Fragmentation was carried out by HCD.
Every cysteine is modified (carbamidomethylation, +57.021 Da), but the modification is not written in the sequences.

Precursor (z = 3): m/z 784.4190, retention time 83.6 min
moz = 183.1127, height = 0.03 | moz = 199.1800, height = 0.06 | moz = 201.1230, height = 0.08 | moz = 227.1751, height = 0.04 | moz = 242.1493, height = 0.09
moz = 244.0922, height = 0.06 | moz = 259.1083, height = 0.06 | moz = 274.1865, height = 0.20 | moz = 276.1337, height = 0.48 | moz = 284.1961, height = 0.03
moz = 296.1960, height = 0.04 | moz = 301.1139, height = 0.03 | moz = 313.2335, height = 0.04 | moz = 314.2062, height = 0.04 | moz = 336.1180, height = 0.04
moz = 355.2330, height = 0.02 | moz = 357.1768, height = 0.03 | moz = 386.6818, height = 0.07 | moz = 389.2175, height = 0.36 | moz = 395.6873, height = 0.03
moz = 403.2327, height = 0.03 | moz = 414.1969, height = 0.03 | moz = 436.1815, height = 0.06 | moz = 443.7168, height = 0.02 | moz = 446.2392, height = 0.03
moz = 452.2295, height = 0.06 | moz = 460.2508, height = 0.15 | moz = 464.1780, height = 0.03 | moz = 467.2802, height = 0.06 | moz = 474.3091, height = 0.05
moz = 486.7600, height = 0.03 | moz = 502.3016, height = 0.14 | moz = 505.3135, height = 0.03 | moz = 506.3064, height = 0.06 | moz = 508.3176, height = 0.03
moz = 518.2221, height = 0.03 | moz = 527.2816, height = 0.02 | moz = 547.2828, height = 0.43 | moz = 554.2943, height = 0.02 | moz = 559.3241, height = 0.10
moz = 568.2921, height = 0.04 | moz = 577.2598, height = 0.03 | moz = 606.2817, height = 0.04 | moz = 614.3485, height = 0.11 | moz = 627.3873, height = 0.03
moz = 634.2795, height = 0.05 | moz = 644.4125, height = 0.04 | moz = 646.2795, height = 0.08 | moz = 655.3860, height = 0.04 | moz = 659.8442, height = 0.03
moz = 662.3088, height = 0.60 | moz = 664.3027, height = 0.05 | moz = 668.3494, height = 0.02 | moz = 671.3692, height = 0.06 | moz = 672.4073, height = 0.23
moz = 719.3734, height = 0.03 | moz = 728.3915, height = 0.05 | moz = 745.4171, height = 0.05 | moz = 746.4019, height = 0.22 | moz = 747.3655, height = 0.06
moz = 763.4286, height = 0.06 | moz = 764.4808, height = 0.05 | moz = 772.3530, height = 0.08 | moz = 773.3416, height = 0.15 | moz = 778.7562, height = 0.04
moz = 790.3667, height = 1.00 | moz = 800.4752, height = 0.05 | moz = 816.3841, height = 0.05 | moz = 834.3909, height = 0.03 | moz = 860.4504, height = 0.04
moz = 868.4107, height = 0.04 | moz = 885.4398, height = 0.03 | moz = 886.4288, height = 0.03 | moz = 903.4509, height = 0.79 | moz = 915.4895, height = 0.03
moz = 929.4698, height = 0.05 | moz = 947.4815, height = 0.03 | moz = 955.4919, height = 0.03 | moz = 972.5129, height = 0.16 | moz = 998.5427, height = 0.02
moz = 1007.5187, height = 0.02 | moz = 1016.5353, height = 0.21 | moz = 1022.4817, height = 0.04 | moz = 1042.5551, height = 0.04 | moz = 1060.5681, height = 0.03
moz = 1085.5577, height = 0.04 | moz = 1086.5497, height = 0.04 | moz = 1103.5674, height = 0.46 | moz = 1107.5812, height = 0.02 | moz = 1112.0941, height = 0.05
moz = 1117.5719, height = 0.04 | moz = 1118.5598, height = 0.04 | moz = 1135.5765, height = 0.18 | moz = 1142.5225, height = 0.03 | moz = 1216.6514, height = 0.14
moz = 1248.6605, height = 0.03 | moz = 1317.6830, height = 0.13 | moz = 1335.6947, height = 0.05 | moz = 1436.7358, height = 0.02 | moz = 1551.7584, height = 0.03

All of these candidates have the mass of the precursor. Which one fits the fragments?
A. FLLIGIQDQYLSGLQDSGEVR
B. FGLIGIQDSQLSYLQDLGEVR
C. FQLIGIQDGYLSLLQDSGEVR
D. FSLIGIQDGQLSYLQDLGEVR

Choose C, FQLIGIQDGYLSLLQDSGEVR. b and y ions matched in the spectrum: 9 for A, 3 for B, 24 for C and 3 for D.

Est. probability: 0.90
Matched peaks:
y7	790.3667
y8	903.4509
y6	662.3088
b2	276.1337
y10	1103.5674
y5	547.2828
b3	389.2175
b6	672.4073
y9	1016.5353
y2	274.1865
b10	1135.5765
b9	972.5129
y4	460.2508
y7-NH3	773.3416
b4	502.3016
y11	1216.6514
b12-H2O	1317.6830
b5	559.3241
QL internal	242.1493
y7-H2O	772.3530
LS internal	201.1230
y7-H2O²⁺	386.6818
QD internal	244.0922
y8²⁺	452.2295
b2-NH3	259.1083
LI-CO internal	199.1800
b12	1335.6947
a4	474.3091
y10-NH3	1086.5497
b10-NH3	1118.5598
b6-NH3	655.3860
a6	644.4125
DGY internal	336.1180
LI internal	227.1751
y10-H2O	1085.5577
LSL-H2O internal	296.1960
LSL internal	314.2062
b10-H2O	1117.5719
LS-H2O internal	183.1127
QDG internal	301.1139
IQD internal	357.1768
y3	403.2327
y8-NH3	886.4288
b8	915.4895
y7²⁺	395.6873
y14	1551.7584
b11	1248.6605
LIG internal	284.1961
QDGY internal	464.1780
GIQD internal	414.1969
y8-H2O	885.4398
b9-NH3	955.4919
QLI internal	355.2330
y8-NH3²⁺	443.7168
y13	1436.7358
a10	1107.5812